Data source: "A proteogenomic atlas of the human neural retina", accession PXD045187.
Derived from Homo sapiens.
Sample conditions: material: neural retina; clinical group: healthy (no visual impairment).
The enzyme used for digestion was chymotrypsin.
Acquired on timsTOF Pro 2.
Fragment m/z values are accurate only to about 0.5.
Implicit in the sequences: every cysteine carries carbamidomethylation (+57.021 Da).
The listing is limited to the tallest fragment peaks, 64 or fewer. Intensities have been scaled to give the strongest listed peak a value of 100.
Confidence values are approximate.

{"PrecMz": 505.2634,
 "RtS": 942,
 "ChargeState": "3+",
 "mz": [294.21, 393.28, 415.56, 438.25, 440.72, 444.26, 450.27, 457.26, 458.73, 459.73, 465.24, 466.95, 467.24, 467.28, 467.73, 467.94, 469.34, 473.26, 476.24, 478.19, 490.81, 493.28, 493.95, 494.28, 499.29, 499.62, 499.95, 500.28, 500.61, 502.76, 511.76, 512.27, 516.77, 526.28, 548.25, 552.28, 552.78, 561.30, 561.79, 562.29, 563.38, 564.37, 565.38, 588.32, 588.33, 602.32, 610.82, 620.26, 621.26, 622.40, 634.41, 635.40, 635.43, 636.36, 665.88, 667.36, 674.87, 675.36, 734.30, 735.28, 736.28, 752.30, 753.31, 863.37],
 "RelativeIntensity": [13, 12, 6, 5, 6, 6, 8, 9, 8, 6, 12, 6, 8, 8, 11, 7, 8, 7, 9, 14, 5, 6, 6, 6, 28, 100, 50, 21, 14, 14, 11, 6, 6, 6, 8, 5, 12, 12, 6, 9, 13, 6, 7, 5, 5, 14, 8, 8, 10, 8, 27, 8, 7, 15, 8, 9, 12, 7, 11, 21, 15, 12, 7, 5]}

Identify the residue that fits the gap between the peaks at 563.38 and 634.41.
The residue matching the gap of 71.03 is alanine (A), residue mass 71.04.

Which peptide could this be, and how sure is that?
{"QNHDAADKAAVVKF": "almost certain, 99%"}

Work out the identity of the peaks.
m/z 294.21: y(2)
m/z 393.28: y(3)
m/z 440.72: b(8)^2
m/z 467.28: b(9)-H2O^2 or a(4)
m/z 476.24: b(9)^2
m/z 478.19: b(4)-NH3
m/z 499.62: p-H2O^3
m/z 502.76: b(10)-H2O^2
m/z 511.76: b(10)^2
m/z 548.25: b(5)-H2O
m/z 561.30: b(11)^2
m/z 563.38: y(5)
m/z 564.37: y(5)+i
m/z 610.82: b(12)^2
m/z 620.26: b(6)-NH3
m/z 634.41: y(6)
m/z 635.40: y(6)+i
m/z 636.36: y(12)^2
m/z 665.88: b(13)-H2O^2
m/z 674.87: b(13)^2
m/z 734.30: b(7)-H2O
m/z 752.30: b(7)
m/z 753.31: b(7)+i
m/z 863.37: b(8)-NH3

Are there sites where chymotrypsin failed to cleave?
No missed cleavages.

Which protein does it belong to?
Heterogeneous nuclear ribonucleoprotein A0 (HNRNPA0, Q13151), residues 147 to 160.

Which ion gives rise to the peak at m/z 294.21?
At m/z 294.21: y(2), corresponding to the last 2 residues (KF), charge 1+.